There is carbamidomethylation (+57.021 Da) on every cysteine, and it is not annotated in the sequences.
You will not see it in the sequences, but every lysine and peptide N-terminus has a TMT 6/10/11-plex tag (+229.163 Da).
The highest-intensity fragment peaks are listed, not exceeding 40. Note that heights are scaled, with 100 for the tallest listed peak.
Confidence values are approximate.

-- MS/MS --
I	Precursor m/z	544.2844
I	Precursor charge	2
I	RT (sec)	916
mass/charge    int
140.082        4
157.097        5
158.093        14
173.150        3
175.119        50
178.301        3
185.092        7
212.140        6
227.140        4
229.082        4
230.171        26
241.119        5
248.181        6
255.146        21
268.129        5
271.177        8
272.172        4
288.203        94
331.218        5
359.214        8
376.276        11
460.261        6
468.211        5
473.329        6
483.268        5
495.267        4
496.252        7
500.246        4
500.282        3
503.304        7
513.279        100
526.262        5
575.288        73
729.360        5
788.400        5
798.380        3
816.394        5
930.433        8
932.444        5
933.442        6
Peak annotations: [(175.12, "y1 +R"), (272.17, "y2 +P"), (513.28, "y5 +PGS"), (359.21, "b1 +E"), (460.26, "b2 +T"), (575.29, "b3 +D"), (729.36, "b5 +PG"), (816.39, "b6 +S"), (158.09, "y1-NH3"), (255.15, "y2-NH3"), (495.27, "y5-H2O"), (496.25, "y5-NH3"), (798.38, "b6-H2O"), (331.22, "a1"), (788.40, "a6"), (157.10, "internal-SP-CO"), (185.09, "internal-SP"), (230.17, "intact tag")]
Top candidate: ETDPGSPR
Probability correct: 99%
Could also be: nothing close
Elemental formula: C42[13C]4H75N12[15N]O17
Precursor mass error: +3.1 ppm
Matched intensity: 63%
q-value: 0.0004
Species: Mus musculus
Measured neutral mass: 1086.554 Da

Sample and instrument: The biological source of the sample is Mus musculus. The sample: material: spinal cord, Triton X-100 insoluble fraction; extract: 0.5% Triton X-100 insoluble fraction. Protease used: trypsin. Measurements were performed with Orbitrap Fusion Lumos as the instrument.